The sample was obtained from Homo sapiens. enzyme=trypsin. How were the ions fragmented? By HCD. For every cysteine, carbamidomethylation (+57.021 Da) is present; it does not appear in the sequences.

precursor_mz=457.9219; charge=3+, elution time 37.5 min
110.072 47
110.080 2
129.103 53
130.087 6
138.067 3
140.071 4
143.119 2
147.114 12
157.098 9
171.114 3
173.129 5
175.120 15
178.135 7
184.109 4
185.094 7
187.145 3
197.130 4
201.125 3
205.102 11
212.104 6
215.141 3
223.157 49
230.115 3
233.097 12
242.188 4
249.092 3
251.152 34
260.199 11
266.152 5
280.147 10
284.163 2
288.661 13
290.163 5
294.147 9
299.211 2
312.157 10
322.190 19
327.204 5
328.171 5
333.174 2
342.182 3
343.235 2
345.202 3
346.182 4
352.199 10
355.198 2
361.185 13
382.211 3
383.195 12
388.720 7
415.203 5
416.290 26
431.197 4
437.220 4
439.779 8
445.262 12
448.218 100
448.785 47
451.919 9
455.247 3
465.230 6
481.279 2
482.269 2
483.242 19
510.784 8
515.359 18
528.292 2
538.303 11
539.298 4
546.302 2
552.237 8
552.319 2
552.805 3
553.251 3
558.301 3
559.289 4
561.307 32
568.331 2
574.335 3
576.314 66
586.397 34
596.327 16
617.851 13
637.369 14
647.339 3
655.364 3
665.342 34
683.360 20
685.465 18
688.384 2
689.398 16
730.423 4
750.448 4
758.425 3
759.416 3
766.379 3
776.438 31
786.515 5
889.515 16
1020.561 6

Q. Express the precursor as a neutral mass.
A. M = (m/z − 1.00728) × 3 = 1370.744 Da.

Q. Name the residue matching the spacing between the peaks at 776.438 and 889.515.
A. The difference is 113.077, which corresponds to leucine or isoleucine (L/I), residue mass 113.084.

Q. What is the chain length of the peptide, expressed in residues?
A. It contains 12 residues.

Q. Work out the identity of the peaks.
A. 448.218 y4; 576.314 y5; 223.157 a2; 110.072 H immonium; 251.152 b2; 665.342 b6-H2O; 561.307 y10(2+); 776.438 y7; 683.360 b6; 483.242 b4; 889.515 y8; 596.327 b5; 689.398 y6; 175.120 y1; 617.851 y11(2+); 288.661 y5(2+); 361.185 y3; 233.097 int. TM; 445.262 y8(2+); 205.102 int. TM-CO; 352.199 b3; 280.147 y5-NH3(2+); 451.919 parent-H2O(3+); 510.784 y9(2+); 388.720 y7(2+); 465.230 b4-H2O; 1020.561 y9; 173.129 int. LS-CO; 328.171 int. ITM-H2O; 242.188 int. IK; 197.130 int. IT-H2O; 346.182 int. ITM; 559.289 y5-NH3; 201.125 int. LS; 345.202 y6(2+); 215.141 int. IT; 187.145 int. IT-CO; 558.301 y5-H2O; 455.247 a4; 758.425 y7-H2O; 342.182 b6(2+); 655.364 a6; 568.331 a5; 333.174 b6-H2O(2+)

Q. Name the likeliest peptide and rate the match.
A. HITMLSIKSGER, 0.99

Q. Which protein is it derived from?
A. CUB domain-containing protein 1 (CDCP1, Q9H5V8), residues 64 to 75.

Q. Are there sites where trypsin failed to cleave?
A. 1 found, after K8.